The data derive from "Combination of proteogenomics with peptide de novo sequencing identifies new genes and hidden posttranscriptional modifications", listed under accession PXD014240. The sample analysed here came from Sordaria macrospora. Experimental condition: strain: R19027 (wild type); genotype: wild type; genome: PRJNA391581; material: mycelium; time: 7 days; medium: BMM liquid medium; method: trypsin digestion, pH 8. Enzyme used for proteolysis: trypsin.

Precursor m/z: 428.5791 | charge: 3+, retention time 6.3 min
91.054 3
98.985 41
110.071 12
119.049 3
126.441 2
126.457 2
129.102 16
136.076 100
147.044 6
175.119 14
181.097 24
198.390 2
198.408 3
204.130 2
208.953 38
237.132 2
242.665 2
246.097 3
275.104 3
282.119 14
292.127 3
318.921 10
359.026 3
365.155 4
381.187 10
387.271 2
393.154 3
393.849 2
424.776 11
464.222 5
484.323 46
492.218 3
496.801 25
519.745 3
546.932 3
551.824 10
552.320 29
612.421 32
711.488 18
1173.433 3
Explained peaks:
y(1) +R: 175.119
y(3) +LV: 387.271
y(4) +P: 484.323
y(4)++: 242.665
y(5) +K: 612.421
y(6) +V: 711.488
y(7)++ +H: 424.776
y(9)++ +GS: 496.801
b(2) +YQ: 292.127
y(10)-H2O++: 551.824
y(10)-NH3++: 552.320
b(2)-NH3: 275.104
int. HV: 237.132
int. GSH: 282.119
int. GSHV: 381.187
Imm-H: 110.071
Imm-Y: 136.076
ID: YQGSHVKPLVR 99%
Chemical formula: C58H94N18O15 | Precursor mass error: +0.7 ppm | Share of listed intensity explained: 64% | Source protein: Uncharacterized protein (SMACR_08705, A0A8S8ZQQ3) | Residues: 821-831 | Residues whose order the peaks leave open: Y1-Q2, G3-S4, L9-V10